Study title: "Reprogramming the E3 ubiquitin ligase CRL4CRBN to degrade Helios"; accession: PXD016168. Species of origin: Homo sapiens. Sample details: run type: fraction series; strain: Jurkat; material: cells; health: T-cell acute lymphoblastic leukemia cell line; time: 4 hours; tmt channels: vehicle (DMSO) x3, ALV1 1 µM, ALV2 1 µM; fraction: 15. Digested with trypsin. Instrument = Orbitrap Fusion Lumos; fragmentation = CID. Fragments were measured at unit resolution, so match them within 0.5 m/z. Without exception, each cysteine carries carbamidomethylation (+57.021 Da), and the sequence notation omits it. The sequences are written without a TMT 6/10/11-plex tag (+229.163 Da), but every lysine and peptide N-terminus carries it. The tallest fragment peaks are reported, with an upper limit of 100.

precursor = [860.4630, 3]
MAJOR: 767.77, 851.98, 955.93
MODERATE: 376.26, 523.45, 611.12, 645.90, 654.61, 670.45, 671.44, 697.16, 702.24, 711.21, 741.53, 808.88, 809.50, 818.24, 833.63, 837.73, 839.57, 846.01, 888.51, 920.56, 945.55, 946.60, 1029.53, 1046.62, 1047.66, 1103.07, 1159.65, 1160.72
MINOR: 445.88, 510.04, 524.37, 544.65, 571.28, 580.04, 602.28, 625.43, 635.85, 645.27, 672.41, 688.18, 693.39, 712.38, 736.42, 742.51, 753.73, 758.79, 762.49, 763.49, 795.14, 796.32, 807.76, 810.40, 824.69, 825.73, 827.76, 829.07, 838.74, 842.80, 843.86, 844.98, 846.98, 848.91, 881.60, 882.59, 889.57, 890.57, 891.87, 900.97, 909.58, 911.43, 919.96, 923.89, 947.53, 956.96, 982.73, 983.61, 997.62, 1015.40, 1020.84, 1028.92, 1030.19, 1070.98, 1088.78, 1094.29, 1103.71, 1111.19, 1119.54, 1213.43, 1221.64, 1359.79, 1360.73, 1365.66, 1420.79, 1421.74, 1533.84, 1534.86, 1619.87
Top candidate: IGPQHQAGSDSLLTGM(+15.99)AFFK (99%)
Mods: oxidation on M16
Intensity explained: 44%
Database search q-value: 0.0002
Protein match: CCR4-NOT transcription complex subunit 7 (CNOT7, Q9UIV1)
Organism: Homo sapiens
Residues the ladder does not order: I1-Q4, A7-D10
Annotated peaks: 767.77: b13++; 955.93: b17++; 818.24: b14++; 711.21: b12++; 670.45: y3+; 945.55: y6+; 1046.62: y7+; 523.45: y2+; 611.12: b10++; 741.53: y4+; 837.73: b15-H2O++; 671.44: y3+ isotope; 888.51: y5+; 654.61: b11++; 376.26: y1+; 1159.65: y8+; 445.88: b6++; 524.37: y2+ isotope; 742.51: y4+ isotope; 919.96: b16++; 762.49: b5+; 889.57: y5+ isotope; 1421.74: b12+ isotope; 1420.79: b12+; 763.49: b5+ isotope; 625.43: b4+; 1359.79: y10+; 1360.73: y10+ isotope; 1533.84: b13+; 909.58: y15++